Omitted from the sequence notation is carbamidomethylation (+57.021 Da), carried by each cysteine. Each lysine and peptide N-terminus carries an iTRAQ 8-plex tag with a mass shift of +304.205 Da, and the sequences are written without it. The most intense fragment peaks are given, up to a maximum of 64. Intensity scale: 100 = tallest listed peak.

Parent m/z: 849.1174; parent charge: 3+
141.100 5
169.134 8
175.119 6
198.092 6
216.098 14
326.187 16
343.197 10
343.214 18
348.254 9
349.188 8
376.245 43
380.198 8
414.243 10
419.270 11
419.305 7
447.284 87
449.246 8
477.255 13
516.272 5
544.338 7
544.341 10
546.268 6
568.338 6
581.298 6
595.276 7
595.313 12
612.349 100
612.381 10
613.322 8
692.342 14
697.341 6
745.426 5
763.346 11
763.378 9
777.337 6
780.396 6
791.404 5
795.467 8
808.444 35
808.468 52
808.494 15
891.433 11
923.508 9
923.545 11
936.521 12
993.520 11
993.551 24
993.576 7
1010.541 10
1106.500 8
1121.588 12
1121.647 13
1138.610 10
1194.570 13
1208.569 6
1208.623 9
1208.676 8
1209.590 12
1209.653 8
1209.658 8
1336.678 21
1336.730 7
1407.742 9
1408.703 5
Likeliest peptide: AAPPPGQSQAQSQGQPVPTAPAR (99%)
Monoisotopic mass: 2544.3352 Da; Precursor error: -1.9 ppm; Intensity explained: 60%; Backbone bonds with an ion: 17 of 22; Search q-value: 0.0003; Protein match: DM2 domain-containing protein (SMARCD3, A0ABI8A4E5); Residues: 59-81; Protein's organism: Felis catus; Measured neutral mass: 2544.330 Da
Labelled peaks:
141.100 5 ?
169.134 8 ?
175.119 6 y1+
198.092 6 ?
216.098 14 internal QS
326.187 16 y3-NH3+
343.197 10 ?
343.214 18 y3+
348.254 9 a1+
349.188 8 internal PPPG
376.245 43 b1+
380.198 8 ?
414.243 10 y4+
419.270 11 ?
419.305 7 ?
447.284 87 b2+
449.246 8 ?
477.255 13 ?
516.272 5 ?
544.338 7 b3+
544.341 10 ?
546.268 6 ?
568.338 6 ?
581.298 6 ?
595.276 7 ?
595.313 12 y6-NH3+
612.349 100 y6+
612.381 10 ?
613.322 8 ?
692.342 14 ?
697.341 6 ?
745.426 5 ?
763.346 11 ?
763.378 9 ?
777.337 6 ?
780.396 6 ?
791.404 5 ?
795.467 8 b6+
808.444 35 ?
808.468 52 y8+
808.494 15 ?
891.433 11 ?
923.508 9 b7+
923.545 11 ?
936.521 12 y9+
993.520 11 b8-NH3+
993.551 24 y10+
993.576 7 ?
1010.541 10 b8+
1106.500 8 ?
1121.588 12 y11+
1121.647 13 ?
1138.610 10 b9+
1194.570 13 ?
1208.569 6 ?
1208.623 9 y12+
1208.676 8 ?
1209.590 12 ?
1209.653 8 b10+
1209.658 8 ?
1336.678 21 y13+
1336.730 7 ?
1407.742 9 y14+
1408.703 5 ?

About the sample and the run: Taxon: Felis catus. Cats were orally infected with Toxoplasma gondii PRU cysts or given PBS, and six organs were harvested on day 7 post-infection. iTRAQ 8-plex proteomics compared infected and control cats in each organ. The protease here was trypsin. Instrument | TripleTOF 5600.